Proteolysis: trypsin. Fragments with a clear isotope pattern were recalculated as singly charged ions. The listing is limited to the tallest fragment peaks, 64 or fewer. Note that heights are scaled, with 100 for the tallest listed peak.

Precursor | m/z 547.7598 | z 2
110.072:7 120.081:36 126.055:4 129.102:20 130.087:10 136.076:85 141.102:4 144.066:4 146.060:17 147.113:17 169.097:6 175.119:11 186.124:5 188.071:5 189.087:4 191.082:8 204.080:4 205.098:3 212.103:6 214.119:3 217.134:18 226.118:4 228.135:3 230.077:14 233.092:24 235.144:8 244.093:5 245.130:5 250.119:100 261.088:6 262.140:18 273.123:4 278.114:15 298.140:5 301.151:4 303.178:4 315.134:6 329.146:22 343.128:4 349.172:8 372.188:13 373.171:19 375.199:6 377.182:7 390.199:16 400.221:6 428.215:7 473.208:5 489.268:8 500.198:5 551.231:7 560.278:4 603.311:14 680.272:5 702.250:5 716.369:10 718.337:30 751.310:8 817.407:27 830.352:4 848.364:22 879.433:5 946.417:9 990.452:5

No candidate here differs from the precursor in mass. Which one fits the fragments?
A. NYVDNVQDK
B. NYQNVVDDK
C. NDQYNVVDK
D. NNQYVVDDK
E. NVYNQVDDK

A, peptide NYVDNVQDK. Totals of matched b and y ions: 9 for A, 4 for B, 3 for C, 2 for D and 5 for E.

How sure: almost certain
Ion assignments:
250.12,a2
136.08,immonium Y
718.34,y6
817.41,y7
329.15,int. VDN
129.10,y1-H2O
373.17,y3-NH3
262.14,y2
147.11,y1
390.20,y3
278.11,b2
230.08,int. DN
603.31,y5
372.19,y3-H2O
130.09,y1-NH3
489.27,y4
428.22,int. VDNV
377.18,b3
261.09,b2-NH3
244.09,int. QD
186.12,int. NV-CO
228.14,int. VQ
214.12,int. NV